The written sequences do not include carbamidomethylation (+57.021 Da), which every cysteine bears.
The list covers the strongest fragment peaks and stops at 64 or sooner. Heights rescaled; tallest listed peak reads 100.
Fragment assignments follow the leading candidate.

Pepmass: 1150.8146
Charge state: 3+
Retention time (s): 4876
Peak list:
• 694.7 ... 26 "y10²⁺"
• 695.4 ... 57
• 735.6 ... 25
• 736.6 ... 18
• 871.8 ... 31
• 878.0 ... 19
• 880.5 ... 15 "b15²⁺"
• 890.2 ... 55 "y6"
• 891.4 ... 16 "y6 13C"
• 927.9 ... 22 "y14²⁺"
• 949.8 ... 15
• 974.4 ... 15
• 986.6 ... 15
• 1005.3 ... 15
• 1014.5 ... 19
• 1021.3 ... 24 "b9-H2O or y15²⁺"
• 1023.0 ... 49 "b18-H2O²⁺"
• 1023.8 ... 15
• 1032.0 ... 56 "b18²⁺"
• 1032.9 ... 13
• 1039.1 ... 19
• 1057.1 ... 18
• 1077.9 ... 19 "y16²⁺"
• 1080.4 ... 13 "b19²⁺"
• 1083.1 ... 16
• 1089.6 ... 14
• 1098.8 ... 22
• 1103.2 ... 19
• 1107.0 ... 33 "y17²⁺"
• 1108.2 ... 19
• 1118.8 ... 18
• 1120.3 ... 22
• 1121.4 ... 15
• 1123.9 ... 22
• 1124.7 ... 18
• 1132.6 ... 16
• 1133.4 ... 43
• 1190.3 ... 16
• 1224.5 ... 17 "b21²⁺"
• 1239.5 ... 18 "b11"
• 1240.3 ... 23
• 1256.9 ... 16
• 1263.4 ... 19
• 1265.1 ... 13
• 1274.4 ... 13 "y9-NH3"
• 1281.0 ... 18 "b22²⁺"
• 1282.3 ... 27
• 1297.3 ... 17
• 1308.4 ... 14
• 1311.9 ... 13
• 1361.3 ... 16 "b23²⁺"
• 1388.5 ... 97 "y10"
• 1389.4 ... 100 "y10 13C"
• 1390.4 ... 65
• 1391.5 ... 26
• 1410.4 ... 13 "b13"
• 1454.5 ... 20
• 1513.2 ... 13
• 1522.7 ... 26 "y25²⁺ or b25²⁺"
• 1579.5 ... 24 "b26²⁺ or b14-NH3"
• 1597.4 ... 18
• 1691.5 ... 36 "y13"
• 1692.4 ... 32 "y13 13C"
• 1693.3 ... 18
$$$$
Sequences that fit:
1. RSYNVDGSCEAGNWYSSEPCQICYCIFK (confidence 99%)
Calculated mass: 3449.4210 Da; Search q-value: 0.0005; Protein: Pacifastin domain-containing protein (PMACD_LOCUS7786, A0A821ST12); Residues: 53-80; Neutral mass: 3449.422 Da

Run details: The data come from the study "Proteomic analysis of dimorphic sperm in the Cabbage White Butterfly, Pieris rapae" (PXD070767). Organism(s): Pieris rapae rapae. Sample conditions: health: wild-caught adult male. For digestion, trypsin was used. Tandem mass spectra were obtained on Orbitrap Fusion Lumos by means of CID fragmentation. Low-resolution MS/MS; allow 0.5 m/z on fragment masses.